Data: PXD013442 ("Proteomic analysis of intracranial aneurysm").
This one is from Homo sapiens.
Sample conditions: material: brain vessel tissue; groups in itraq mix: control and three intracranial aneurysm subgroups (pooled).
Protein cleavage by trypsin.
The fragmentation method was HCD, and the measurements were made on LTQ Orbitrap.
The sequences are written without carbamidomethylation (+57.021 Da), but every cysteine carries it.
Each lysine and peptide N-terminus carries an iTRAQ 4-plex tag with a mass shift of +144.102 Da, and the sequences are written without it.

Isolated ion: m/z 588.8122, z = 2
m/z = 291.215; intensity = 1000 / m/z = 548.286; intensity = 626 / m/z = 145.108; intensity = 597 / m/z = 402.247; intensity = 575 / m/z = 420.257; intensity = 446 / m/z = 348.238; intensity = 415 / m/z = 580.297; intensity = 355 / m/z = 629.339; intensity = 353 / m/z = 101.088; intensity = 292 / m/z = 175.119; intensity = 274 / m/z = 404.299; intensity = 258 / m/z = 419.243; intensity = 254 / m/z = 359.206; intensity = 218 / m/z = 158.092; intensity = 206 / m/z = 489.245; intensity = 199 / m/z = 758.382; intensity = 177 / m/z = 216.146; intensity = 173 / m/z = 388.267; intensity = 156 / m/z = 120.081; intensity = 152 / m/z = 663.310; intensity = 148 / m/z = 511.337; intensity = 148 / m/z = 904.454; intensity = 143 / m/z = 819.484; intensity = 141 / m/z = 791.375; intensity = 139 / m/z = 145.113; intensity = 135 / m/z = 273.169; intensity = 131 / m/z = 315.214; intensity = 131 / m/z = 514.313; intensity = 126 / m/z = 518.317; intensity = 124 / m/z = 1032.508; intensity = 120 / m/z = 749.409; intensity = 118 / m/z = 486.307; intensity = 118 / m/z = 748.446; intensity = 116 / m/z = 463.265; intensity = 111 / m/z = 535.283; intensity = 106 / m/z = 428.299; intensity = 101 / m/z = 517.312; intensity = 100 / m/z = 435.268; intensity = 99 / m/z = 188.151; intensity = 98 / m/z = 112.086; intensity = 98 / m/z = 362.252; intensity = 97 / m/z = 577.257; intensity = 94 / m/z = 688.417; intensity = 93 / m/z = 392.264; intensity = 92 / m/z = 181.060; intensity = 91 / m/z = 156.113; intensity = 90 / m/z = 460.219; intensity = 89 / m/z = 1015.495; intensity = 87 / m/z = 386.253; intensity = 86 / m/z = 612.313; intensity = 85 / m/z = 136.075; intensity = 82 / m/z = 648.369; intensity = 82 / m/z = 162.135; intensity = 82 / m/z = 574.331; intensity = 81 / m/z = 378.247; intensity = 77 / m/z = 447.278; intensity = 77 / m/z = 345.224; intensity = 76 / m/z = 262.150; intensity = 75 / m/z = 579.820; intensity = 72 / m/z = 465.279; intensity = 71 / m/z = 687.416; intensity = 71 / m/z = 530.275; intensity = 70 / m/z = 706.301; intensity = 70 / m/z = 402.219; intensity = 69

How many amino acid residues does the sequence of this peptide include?
8 residues.

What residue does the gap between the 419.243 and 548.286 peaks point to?
That is a gap of 129.043, so it matches glutamate (E) (residue mass 129.043).

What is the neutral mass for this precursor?
Neutral mass = 2 × (m/z − 1.00728) = 1175.610 Da.

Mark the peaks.
imm(R-NH3) = 112.086 | tag ion = 145.108 | y1-NH3 = 158.092 | y1 = 175.119 | b1 = 273.169 | b2 = 386.253 | y3-NH3 = 402.219 | y3 = 419.243 | b3 = 514.313 | y4-H2O = 530.275 | y4 = 548.286 | parent-NH3²⁺ = 580.297 | b4-NH3 = 612.313 | b4 = 629.339 | y5 = 663.310 | b5 = 758.382 | y6 = 791.375 | y7 = 904.454

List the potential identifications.
1. QLQDEMLR (99%)

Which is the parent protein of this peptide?
Prelamin-A/C (LMNA, P02545), residues 182 to 189.

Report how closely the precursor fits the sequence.
That is an error of +0.7 ppm, since the calculated m/z is 588.8118.